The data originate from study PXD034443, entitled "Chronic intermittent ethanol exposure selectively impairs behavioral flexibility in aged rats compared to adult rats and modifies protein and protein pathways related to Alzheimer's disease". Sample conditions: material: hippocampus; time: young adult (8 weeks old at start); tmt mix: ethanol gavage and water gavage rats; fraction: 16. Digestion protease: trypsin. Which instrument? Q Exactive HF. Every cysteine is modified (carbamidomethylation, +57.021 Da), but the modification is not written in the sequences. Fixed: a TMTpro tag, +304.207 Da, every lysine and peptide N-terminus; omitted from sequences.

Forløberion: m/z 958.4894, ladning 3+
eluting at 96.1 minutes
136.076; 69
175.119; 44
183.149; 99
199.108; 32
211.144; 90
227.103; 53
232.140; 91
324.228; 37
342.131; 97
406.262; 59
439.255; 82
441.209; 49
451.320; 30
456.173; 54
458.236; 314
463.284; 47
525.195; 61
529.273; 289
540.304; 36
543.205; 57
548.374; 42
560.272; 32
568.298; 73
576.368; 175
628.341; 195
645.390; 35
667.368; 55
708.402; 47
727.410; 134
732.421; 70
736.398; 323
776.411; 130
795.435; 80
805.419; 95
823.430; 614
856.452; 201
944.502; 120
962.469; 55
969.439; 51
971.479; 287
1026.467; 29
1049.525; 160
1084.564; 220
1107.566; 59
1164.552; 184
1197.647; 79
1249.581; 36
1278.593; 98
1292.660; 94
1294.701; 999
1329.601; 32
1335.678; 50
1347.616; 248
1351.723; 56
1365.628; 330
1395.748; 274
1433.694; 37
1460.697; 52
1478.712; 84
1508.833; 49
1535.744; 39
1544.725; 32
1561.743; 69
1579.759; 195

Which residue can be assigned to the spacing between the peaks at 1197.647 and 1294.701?
The residue mass of proline (P) is 97.053, which matches the gap of 97.054.

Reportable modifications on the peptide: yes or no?
Modifications to report: none.

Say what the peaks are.
y1 at 175.119; int(PL-CO) at 183.149; int(TP) at 199.108; int(PL) at 211.144; int(PE) at 227.103; y2 at 232.140; int(PLL) at 324.228; int(PED) at 342.131; b1 at 406.262; int(PLLD) at 439.255; y4-NH3 at 441.209; int(PEDN) at 456.173; y4 at 458.236; b2 at 463.284; y5 at 529.273; int(PEDNS) at 543.205; a3 at 548.374; int(PLLDE) at 568.298; b3 at 576.368; y6 at 628.341; int(PLLDEV) at 667.368; a4 at 708.402; y7 at 727.410; b4 at 736.398; a5 at 795.435; b5-H2O at 805.419; b5 at 823.430; y8 at 856.452; y9 at 971.479; b7 at 1049.525; y10 at 1084.564; b8 at 1164.552; y11 at 1197.647; b9 at 1278.593; y12 at 1294.701; b10-H2O at 1347.616; b10 at 1365.628; y13 at 1395.748; b11-H2O at 1460.697; b11 at 1478.712; y14 at 1508.833; b12-H2O at 1561.743; b12 at 1579.759

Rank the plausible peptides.
* TGLCSPEDNSLTPLLDEVVAPEGR: 0.99

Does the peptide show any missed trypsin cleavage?
No.

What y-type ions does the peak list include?
y1, y2, y4, y5, y6, y7, y8, y9, y10, y11, y12, y13 and y14.

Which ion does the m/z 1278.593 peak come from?
The annotation at m/z 1278.593 is b9, which stands for the first 9 residues (TGLCSPEDN), charge 1+.